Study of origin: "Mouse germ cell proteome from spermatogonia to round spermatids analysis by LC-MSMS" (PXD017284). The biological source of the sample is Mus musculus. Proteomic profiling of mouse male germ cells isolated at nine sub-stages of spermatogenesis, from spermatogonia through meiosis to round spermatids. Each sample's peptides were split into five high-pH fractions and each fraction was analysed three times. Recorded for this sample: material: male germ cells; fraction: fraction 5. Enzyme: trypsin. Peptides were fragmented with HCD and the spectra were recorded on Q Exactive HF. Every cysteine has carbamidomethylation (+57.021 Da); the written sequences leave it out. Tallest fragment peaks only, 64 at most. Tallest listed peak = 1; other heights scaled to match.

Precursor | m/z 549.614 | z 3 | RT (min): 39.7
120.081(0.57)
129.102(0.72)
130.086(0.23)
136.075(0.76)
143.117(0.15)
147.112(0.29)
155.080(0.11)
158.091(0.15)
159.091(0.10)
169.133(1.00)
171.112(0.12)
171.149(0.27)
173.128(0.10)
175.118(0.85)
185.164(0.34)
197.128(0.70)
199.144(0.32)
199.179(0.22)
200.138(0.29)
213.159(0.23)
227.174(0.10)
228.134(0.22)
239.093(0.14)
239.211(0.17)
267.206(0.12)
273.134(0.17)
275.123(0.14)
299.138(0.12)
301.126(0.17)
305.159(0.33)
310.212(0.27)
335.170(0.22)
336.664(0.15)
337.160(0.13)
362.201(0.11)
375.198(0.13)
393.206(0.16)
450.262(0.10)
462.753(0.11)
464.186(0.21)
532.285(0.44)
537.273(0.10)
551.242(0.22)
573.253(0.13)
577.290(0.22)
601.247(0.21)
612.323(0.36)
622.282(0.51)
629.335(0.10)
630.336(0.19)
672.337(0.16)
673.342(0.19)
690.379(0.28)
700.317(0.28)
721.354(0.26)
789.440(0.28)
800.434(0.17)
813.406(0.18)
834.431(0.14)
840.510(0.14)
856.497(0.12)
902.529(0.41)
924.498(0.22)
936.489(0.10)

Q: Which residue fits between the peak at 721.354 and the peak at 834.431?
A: The residue mass of leucine or isoleucine (L/I) is 113.084, which matches the gap of 113.077.

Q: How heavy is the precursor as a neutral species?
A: 1645.820 Da, calculated as (m/z − 1.00728) × 3.

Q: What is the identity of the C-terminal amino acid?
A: K (lysine).

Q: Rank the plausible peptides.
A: YYHHVLLVASEGMK
Estimated confidence: 99%

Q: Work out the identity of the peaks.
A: y1-H2O 129.10 | y1-NH3 130.09 | immonium Y 136.08 | y1 147.11 | a2 299.14 | b4 2+ 301.13 | y3 335.17 | b3 464.19 | y5 551.24 | a4 573.25 | b4 601.25 | y6 622.28 | b5 700.32 | y7 721.35 | b6 813.41 | y8 834.43